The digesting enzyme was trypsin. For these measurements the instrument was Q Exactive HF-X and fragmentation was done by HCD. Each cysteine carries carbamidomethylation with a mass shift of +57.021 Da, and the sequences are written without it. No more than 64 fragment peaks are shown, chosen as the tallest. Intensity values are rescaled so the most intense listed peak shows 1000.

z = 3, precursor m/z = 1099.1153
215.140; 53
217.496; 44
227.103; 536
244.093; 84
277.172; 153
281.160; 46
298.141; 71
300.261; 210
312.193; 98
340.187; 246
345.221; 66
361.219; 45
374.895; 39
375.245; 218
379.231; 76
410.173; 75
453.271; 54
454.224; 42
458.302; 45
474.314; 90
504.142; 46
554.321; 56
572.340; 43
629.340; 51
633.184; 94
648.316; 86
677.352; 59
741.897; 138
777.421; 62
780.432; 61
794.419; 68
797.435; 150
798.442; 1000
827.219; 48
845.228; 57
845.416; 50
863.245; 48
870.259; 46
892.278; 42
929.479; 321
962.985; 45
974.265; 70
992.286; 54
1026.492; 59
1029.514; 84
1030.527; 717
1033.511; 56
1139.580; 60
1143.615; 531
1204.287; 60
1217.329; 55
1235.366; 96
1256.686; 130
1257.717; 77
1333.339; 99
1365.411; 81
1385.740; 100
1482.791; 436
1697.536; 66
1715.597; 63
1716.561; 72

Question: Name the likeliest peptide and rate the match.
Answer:
* GDM[Oxidation]S[Phospho]DEDDENEFFDAPEIITMPENLGHK[Label:2H(4)] - 0.99

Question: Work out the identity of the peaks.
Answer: 215.140 is internal-IT | 227.103 is internal-PE | 244.093 is internal-EN | 298.141 is internal-APE | 340.187 is internal-PEI | 345.221 is y3 | 410.173 is internal-FFD | 453.271 is internal-PEII | 458.302 is y4 | 504.142 is b5-H3PO4 | 554.321 is internal-PEIIT | 572.340 is y5 | 633.184 is b6-H3PO4 | 741.897 is y13^2 | 777.421 is y14^2 | 780.432 is y7-H2O | 798.442 is y7 | 863.245 is b8-H3PO4 | 929.479 is y8 | 992.286 is b9-H3PO4 | 1030.527 is y9 | 1143.615 is y10 | 1204.287 is b10 | 1235.366 is b11-H3PO4 | 1256.686 is y11 | 1333.339 is b11 | 1385.740 is y12 | 1482.791 is y13

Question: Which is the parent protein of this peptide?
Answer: Oxysterol-binding protein 1 (OSBP, P22059), residues 348 to 375.

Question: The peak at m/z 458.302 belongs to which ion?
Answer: The peak at m/z 458.302 is y4: the last 4 residues (LGHK), charge 1+.

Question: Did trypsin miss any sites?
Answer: There are none.